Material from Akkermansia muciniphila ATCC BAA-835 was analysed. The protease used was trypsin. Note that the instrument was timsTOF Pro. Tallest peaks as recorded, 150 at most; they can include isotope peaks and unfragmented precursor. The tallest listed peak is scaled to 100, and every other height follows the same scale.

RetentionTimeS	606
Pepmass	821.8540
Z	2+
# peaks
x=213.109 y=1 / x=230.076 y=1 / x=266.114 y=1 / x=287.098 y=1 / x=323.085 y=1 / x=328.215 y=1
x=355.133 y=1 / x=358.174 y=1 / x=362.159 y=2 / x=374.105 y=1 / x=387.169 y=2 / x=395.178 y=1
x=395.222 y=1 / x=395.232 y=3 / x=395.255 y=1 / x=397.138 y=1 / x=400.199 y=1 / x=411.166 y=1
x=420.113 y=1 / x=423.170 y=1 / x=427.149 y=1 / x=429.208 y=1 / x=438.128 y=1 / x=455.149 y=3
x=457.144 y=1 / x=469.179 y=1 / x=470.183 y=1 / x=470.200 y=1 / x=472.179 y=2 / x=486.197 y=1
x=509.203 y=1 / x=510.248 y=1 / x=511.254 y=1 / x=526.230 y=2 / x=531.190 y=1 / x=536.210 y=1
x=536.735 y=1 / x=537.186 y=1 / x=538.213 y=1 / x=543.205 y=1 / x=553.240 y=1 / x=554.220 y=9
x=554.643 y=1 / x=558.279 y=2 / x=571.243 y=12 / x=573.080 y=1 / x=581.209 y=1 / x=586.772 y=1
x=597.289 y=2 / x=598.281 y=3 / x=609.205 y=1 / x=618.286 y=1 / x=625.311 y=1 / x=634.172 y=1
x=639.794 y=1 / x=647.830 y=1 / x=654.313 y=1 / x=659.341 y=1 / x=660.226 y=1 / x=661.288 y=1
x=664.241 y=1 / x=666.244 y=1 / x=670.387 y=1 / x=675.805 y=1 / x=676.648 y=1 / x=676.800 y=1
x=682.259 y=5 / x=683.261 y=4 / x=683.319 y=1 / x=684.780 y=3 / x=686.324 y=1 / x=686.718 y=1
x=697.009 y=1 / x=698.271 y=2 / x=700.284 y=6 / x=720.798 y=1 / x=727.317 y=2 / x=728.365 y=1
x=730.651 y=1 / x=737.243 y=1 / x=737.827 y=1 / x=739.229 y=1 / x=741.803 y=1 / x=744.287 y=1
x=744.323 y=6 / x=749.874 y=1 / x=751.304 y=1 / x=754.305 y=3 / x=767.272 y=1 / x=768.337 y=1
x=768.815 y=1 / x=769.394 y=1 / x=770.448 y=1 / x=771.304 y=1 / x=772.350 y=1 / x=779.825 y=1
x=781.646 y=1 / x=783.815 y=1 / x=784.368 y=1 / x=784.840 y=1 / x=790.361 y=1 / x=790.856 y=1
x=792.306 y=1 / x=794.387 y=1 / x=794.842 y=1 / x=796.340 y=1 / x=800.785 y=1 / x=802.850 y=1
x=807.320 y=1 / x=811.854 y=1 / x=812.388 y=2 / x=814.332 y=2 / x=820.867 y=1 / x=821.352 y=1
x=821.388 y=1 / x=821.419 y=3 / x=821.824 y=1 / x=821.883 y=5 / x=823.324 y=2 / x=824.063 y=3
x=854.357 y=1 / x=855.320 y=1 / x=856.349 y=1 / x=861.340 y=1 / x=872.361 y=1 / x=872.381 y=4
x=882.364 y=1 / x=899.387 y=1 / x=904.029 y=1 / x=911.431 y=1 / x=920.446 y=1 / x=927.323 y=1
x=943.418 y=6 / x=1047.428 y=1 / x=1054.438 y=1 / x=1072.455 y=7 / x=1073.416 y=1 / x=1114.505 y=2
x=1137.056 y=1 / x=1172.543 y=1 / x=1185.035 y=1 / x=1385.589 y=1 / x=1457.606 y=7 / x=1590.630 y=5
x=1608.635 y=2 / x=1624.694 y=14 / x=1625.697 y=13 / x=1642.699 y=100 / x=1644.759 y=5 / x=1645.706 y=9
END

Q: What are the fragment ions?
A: 395.23 is y3 +FTK; 510.25 is y4 +D; 597.29 is y5 +S; 744.32 is y6 +M[Oxidation]; 872.38 is y7 +Q; 943.42 is y8 +A; 1072.46 is y9 +E; 536.74 is y9 2+; 1457.61 is y13; 472.18 is b5; 571.24 is b6 +V; 700.28 is b7 +E; 899.39 is b9 +AQ; 854.36 is y7-H2O; 1054.44 is y9-H2O; 720.80 is y13-NH3 2+; 784.84 is y14-NH3 2+; 455.15 is b5-NH3; 553.24 is b6-H2O; 554.22 is b6-NH3; 754.31 is b8-NH3; 882.36 is b9-NH3; 1642.70 is prec; 287.10 is int. GDN

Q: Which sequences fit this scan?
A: GQGDNVEAQM[Oxidation]SDFTK, probability 99%

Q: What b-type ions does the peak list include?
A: b5, b6, b7 and b9.

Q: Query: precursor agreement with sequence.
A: The theoretical value, m/z 821.8543, yields a relative error of -0.4 ppm.

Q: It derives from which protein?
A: beta-N-acetylhexosaminidase (Amuc_1032, B2UQX3), residues 299 to 313.

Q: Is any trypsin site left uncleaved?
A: No site was missed.